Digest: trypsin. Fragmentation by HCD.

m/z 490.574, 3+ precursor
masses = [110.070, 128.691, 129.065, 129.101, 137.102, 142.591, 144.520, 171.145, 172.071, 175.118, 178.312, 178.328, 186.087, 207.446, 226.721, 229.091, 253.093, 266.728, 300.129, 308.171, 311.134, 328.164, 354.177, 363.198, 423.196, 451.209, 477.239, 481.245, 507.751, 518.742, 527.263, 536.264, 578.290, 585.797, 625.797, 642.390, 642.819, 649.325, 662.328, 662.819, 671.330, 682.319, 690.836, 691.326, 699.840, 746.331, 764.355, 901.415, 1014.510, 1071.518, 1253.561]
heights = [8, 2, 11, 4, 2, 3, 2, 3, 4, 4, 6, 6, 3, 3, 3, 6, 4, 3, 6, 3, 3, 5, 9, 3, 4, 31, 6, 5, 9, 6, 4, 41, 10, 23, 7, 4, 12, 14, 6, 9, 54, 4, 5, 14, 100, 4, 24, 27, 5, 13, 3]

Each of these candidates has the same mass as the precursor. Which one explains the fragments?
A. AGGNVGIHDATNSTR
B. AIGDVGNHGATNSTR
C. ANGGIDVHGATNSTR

Answer: A (AGGNVGIHDATNSTR). Count the b and y ions that match: 19 for A, 7 for B and 11 for C.

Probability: 99%
Labelled peaks: {"H immonium": 110.070, "b2": 129.065, "internal GN": 172.071, "y1": 175.118, "b3": 186.087, "internal GGN": 229.091, "internal HD": 253.093, "b4": 300.129, "internal GIH": 308.171, "internal GGNV": 328.164, "y3": 363.198, "internal GIHD": 423.196, "y8++": 451.209, "y4": 477.239, "y9++": 507.751, "y10-H2O++": 527.263, "y10++": 536.264, "y5": 578.290, "y11++": 585.797, "y12++": 642.819, "y6": 649.325, "y13-H2O++": 662.328, "y13-NH3++": 662.819, "y13++": 671.330, "y14-H2O++": 690.836, "y14-NH3++": 691.326, "y14++": 699.840, "y7": 764.355, "y8": 901.415, "y9": 1014.510, "y10": 1071.518}